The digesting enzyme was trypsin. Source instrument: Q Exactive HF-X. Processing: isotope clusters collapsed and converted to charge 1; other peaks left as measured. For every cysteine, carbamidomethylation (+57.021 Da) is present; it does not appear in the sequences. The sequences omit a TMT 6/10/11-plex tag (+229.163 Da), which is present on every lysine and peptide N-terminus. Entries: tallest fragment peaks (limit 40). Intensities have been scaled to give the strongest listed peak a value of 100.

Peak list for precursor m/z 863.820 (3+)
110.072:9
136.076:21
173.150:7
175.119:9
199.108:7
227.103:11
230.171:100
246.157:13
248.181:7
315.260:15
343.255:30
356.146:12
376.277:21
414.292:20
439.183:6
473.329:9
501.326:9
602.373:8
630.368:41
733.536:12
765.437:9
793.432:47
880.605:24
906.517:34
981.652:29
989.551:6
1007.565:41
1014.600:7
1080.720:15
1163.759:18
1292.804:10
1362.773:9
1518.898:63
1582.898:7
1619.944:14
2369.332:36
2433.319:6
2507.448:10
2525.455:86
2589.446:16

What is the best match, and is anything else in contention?
1. LASEYLTPEEM(+15.99)VTFKK (confidence 0.99)

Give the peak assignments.
230.171 [cleaved tag], 1518.898 [y9-CH4SO+], 793.432 [b5+], 630.368 [b4+], 1007.565 [b7+], 906.517 [b6+], 343.255 [b1+], 981.652 [y4+], 880.605 [y3+], 376.277 [y1+], 136.076 [imm Y], 414.292 [b2+], 1163.759 [y6-CH4SO+], 2589.446 [p+], 315.260 [a1+], 1080.720 [y5+], 1619.944 [y10-CH4SO+], 356.146 [int PEE], 733.536 [y2+], 227.103 [int PE], 1292.804 [y7-CH4SO+], 765.437 [a5+], 473.329 [a3+], 501.326 [b3+], 602.373 [a4+], 1582.898 [y9+], 199.108 [int TP], 989.551 [b7-H2O+]

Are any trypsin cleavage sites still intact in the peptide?
Cleavage did not occur after K15; the total is 1.

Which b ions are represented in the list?
b1, b2, b3, b4, b5, b6 and b7.

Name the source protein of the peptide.
U4/U6.U5 tri-snRNP-associated protein 1 (SART1, O43290), residues 386 to 401.